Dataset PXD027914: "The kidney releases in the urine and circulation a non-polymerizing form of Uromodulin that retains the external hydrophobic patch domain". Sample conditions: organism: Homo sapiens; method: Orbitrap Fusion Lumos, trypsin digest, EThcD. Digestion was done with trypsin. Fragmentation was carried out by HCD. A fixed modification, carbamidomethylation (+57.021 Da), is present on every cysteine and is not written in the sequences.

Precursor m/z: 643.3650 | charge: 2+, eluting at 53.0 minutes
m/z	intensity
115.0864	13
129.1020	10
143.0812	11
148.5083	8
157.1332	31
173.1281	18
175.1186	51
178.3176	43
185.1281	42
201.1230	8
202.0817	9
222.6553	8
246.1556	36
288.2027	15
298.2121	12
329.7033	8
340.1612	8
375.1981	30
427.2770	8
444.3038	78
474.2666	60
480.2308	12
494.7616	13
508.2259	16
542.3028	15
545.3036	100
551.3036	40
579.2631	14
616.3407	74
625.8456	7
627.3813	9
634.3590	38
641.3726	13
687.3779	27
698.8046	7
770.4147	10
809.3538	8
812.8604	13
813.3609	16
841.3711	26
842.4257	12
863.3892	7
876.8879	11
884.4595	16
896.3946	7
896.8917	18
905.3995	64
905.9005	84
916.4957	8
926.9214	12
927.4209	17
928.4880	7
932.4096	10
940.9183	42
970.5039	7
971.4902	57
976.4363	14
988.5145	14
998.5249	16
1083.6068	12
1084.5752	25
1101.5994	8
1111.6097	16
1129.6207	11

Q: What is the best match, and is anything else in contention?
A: ALLSNEVDRLR
Probability: 0.99

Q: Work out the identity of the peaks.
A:
- a2, 157.1332
- y1, 175.1186
- b2, 185.1281
- y2, 288.2027
- b3, 298.2121
- y5^2, 329.7033
- y3-17, 427.2770
- y3, 444.3038
- y8^2, 494.7616
- y4-17, 542.3028
- y9^2, 551.3036
- prec-18^2, 634.3590
- y5-17, 641.3726
- y6-17, 770.4147
- b8, 842.4257
- y7-17, 884.4595
- y8-18, 970.5039
- y8-17, 971.4902
- y8, 988.5145
- b9, 998.5249
- y9-17, 1084.5752
- y9, 1101.5994
- b10, 1111.6097
Probable co-eluting peptide: GANAGHATEANMDRLDGAGAAAAVEAR/4 at m/z 642.56, with y2 246.1556, y3 375.1981, y4 474.2666, b6 508.2259, y5 545.3036, b7 579.2631, y6 616.3407, y7 687.3779, b9 809.3538